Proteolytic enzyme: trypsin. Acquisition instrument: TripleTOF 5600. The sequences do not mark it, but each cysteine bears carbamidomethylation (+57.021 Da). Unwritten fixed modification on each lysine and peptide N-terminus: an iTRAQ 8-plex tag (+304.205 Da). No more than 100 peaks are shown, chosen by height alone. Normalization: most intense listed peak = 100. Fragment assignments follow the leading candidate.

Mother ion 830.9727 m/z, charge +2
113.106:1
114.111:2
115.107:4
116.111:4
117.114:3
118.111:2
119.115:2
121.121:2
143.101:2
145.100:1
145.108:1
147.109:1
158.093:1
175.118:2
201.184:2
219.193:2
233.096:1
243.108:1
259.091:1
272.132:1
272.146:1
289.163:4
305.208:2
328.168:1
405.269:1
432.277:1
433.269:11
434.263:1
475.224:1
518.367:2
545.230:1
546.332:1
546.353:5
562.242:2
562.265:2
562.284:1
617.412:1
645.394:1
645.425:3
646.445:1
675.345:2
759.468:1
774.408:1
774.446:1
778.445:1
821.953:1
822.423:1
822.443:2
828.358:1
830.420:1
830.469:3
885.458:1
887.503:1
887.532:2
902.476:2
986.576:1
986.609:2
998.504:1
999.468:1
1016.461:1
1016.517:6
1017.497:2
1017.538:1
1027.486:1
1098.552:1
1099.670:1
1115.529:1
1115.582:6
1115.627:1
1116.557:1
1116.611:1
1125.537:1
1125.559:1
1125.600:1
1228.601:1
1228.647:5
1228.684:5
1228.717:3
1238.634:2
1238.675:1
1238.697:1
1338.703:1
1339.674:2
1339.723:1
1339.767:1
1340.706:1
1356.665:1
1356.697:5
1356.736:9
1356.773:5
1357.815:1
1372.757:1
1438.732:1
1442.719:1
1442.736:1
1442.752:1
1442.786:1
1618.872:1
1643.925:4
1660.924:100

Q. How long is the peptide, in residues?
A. A total of 12 residues.

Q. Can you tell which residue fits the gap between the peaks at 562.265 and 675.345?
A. The spacing of 113.080 matches leucine or isoleucine (L/I), whose residue mass is 113.084.

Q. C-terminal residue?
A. That is arginine (R).

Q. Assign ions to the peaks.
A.
* 175.118 = y1
* 289.163 = y2
* 475.224 = y4
* 562.265 = y5
* 675.345 = y6
* 774.408 = y7
* 902.476 = y8
* 1016.517 = y9
* 1115.582 = y10
* 1228.647 = y11
* 433.269 = b1
* 546.353 = b2
* 645.425 = b3
* 759.468 = b4
* 887.532 = b5
* 986.609 = b6
* 1099.670 = b7
* 1372.757 = b10
* 158.093 = y1-NH3
* 272.132 = y2-NH3
* 545.230 = y5-NH3
* 885.458 = y8-NH3
* 998.504 = y9-H2O
* 999.468 = y9-NH3
* 1098.552 = y10-NH3
* 405.269 = a1
* 518.367 = a2
* 821.953 = parent-H2O++
* 822.443 = parent-NH3++
* 1660.924 = parent
* 113.106 = reporter ion
* 114.111 = reporter ion
* 115.107 = reporter ion
* 116.111 = reporter ion
* 117.114 = reporter ion
* 118.111 = reporter ion
* 119.115 = reporter ion
* 121.121 = reporter ion

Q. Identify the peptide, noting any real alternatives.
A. QLVNQVISGENR
How sure: 99%

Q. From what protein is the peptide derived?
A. Major facilitator superfamily (MFS) profile domain-containing protein (Ahy_A06g030758, A0A445CXA7), residues 282 to 293 (not unique: other genes encoding it, 1).

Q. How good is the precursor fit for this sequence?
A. The m/z should be 830.9678 in theory, so the error is +5.9 ppm.